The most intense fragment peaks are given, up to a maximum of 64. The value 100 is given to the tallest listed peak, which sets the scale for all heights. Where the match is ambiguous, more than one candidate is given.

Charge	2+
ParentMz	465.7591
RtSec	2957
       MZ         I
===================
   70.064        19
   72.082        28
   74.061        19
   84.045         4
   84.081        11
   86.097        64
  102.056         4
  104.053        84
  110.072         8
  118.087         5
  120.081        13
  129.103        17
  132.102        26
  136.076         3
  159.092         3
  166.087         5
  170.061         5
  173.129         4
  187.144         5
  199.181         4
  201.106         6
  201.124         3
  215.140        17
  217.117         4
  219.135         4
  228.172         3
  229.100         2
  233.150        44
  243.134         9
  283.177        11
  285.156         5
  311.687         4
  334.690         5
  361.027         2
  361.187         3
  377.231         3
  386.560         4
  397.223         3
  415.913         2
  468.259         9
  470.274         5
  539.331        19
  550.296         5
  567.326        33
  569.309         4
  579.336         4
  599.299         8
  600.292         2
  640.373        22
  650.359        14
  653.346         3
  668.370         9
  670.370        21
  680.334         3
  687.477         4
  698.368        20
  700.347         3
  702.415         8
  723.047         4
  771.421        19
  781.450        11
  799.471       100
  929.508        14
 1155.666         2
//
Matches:
1. MPGKNAVTL (very high, 99%)
PTMs: none | Molecular formula: C40H71N11O12S | Monoisotopic mass: 929.5004 Da | Mass error: +3.4 ppm | Explained intensity: 67% | Bond coverage: 5 of 8 | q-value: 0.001 | Observed mass: 929.504 Da
Fragment ions: 70.064: P immonium, 72.082: V immonium, 74.061: T immonium, 84.081: K-NH3 immonium, 86.097: L/I immonium, 104.053: M immonium, 132.102: y1, 173.129: int VT-CO, 201.106: a2, 201.124: int VT, 215.140: y2-H2O, 229.100: b2, 233.150: y2, 283.177: int PGK, 285.156: int NAV, 397.223: int PGKN, 468.259: int PGKNA, 567.326: int PGKNAV, 599.299: b6, 670.370: a7, 698.368: b7, 702.415: y7, 799.471: y8

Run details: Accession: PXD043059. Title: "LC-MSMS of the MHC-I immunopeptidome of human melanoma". Taxon: Homo sapiens. Experimental condition: extract: MHC class I immunoprecipitated peptides. Keep in mind that nobody digested this sample with a protease before measuring it. Run on orbitrap.